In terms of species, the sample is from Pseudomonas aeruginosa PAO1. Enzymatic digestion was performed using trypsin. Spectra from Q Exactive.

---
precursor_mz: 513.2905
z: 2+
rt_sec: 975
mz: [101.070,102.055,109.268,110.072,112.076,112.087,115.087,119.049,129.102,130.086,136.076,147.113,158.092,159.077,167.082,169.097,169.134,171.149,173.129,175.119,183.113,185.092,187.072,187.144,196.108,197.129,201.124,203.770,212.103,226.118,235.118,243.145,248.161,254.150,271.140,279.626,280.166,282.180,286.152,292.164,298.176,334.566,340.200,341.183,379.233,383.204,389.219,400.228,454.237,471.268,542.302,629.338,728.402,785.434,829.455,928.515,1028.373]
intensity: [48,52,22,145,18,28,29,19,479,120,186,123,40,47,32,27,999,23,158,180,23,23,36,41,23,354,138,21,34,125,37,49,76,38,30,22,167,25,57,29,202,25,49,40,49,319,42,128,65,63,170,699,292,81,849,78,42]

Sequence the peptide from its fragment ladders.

Precursor m/z = 513.2905, charge = 2+, neutral mass = 1024.566 Da.

Here is the y series, read from the C-terminus and starting from water plus a proton (19.018):
y1 175.119: +156.101 = R
y3 400.228: +225.109 = a gap, perhaps P + Q
y4 471.268: +71.040 = A
y5 542.302: +71.034 = A
y6 629.338: +87.036 = S
y7 728.402: +99.064 = V
y8 829.455: +101.053 = T
y9 928.515: +99.060 = V
How far from the last y ion to MH+? 97.06 = P

b ladder, read from the N-terminal end, beginning with a proton (1.007):
b2 197.129: +196.122 = a gap, perhaps P + V
b3 298.176: +101.047 = T

Partial sequence: PVTVSAA<gap 225.109>R.

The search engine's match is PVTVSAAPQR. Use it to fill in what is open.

PQ weighs 225.111, for the gap of 225.109.
Peptide mass: 1024.567 Da (calculated).

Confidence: 99%
Peaks accounted for:
| m/z | ion |
|---|---|
| 175.12 | y1 |
| 400.23 | y3 |
| 471.27 | y4 |
| 542.30 | y5 |
| 629.34 | y6 |
| 728.40 | y7 |
| 829.46 | y8 |
| 928.52 | y9 |
| 197.13 | b2 |
| 298.18 | b3 |
| 158.09 | y1-NH3 |
| 286.15 | y2-NH3 |
| 383.20 | y3-NH3 |
| 454.24 | y4-NH3 |
| 280.17 | b3-H2O |
| 379.23 | b4-H2O |
| 169.13 | a2 |
| 159.08 | internal SA |
| 169.10 | internal AP |
| 173.13 | internal VT-CO |
| 183.11 | internal VT-H2O |
| 201.12 | internal VT |
| 226.12 | internal PQ |
| 101.07 | immonium Q |
| 112.09 | immonium R-NH3 |